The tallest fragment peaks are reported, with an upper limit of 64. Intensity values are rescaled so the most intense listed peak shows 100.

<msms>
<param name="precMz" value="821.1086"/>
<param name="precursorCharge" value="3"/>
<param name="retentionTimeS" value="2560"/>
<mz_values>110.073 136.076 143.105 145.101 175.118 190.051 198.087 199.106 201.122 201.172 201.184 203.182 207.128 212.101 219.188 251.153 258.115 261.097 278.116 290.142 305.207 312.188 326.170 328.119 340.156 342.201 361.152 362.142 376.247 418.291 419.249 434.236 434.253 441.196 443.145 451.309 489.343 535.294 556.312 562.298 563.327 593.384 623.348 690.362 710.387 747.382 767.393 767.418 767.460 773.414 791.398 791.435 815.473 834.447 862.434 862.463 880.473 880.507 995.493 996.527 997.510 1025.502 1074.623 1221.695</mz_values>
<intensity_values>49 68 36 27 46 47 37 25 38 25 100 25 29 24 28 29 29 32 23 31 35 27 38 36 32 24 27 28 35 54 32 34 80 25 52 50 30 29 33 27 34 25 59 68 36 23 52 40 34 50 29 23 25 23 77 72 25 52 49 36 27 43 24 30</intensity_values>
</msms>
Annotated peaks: 175.118 [y1 +R]; 312.188 [y5^2]; 710.387 [y6 +S]; 767.418 [y7 +G]; 880.507 [y8 +L]; 1221.695 [y11 +LLD]; 434.253 [b1 +[iTRAQ8plex]-E]; 690.362 [b3 +QQ]; 791.435 [b4 +T]; 862.463 [b5 +A]; 1025.502 [b6 +Y]; 773.414 [b4-H2O]; 342.201 [int LLD]; 110.073 [imm H]; 136.076 [imm Y]
Top candidate: [iTRAQ8plex]-EQQTAYNTLLDLGSPTLHR [near certain]
Modifications: an iTRAQ 8-plex tag on the N-terminus
Calculated monoisotopic mass: 2460.2916 Da
Cleavages seen: 11 of 18
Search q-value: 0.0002
Protein's organism: Rattus norvegicus
Measured neutral mass: 2460.304 Da

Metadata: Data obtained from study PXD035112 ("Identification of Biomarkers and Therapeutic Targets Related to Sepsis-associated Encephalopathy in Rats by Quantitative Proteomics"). Species sampled: Rattus norvegicus. Conditions of this sample: strain: Sprague-Dawley; material: whole brain tissue; time: 24 h after surgery; mixed groups: cecal ligation and puncture sepsis and sham surgery. Proteins were digested with trypsin. MS used: TripleTOF 5600.